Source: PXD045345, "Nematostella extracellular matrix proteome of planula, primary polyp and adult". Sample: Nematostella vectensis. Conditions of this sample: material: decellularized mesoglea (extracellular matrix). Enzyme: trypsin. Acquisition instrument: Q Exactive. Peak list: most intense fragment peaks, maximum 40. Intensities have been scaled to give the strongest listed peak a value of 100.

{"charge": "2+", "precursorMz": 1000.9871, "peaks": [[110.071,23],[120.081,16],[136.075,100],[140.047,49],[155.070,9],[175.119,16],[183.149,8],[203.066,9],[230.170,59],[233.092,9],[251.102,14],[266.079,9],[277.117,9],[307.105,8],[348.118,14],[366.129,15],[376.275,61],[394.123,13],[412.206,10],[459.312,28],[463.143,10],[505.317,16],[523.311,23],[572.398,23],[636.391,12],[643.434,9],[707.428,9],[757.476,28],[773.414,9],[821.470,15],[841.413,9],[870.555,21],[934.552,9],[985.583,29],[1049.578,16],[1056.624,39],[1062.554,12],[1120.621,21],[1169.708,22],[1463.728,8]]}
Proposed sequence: DDYSDATLADINALM[Oxidation]K[TMT6plex] [0.99]
Formula: C82[13C]4H138N19[15N]O32S; Calculated mass: 1999.9611 Da; Intensity explained: 70%; Backbone bonds with an ion: 9 of 15; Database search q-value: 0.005; Measured neutral mass: 1999.960 Da; Residues the ladder does not order: D1-Y3, S4-L8
Annotation: Y immonium (136.075), y1 (376.275), cleaved tag (230.170), y8-CH4SO (1056.624), y7-CH4SO (985.583), y5-CH4SO (757.476), y2-CH4SO (459.312), y3-CH4SO (572.398), y2 (523.311), y9-CH4SO (1169.708), y8 (1120.621), y6-CH4SO (870.555), y7 (1049.578), a3 (366.129), y5 (821.470), b3 (394.123), y3 (636.391), b4-H2O (463.143), y6 (934.552), y4 (707.428), y4-CH4SO (643.434), a2 (203.066)